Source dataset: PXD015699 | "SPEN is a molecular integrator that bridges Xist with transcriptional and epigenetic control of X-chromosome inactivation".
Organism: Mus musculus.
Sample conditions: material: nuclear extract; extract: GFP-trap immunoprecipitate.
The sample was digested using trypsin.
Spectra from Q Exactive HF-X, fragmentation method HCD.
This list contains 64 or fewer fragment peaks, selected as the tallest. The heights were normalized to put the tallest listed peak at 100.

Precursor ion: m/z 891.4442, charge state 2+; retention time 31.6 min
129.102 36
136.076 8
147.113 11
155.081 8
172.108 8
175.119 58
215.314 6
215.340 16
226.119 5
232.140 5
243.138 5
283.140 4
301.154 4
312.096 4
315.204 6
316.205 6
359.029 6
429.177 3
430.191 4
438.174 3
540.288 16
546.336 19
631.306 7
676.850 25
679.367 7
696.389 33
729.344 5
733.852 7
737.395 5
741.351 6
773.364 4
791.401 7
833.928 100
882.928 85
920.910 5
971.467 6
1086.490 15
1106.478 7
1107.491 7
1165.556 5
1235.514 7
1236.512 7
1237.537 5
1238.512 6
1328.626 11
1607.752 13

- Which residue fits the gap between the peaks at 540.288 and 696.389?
  The gap equals 156.101 and corresponds to arginine (R), which has a residue mass of 156.101.

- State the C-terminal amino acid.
  Residue: arginine (R).

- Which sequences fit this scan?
  #1 DGKEGIEEIDRHVER [99%]

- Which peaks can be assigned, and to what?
  - y1, 175.119
- b3-H2O, 283.140
- b3, 301.154
- b4, 430.191
- y4, 540.288
- y11++, 676.850
- y5-NH3, 679.367
- y5, 696.389
- b7, 729.344
- y14++, 833.928
- precursor-NH3++, 882.928
- b9, 971.467
- b10, 1086.490
- y9-NH3, 1165.556
- b14, 1607.752

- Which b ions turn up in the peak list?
  b3, b4, b7, b9, b10 and b14.

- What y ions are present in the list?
  y1, y4, y5, y11 and y14.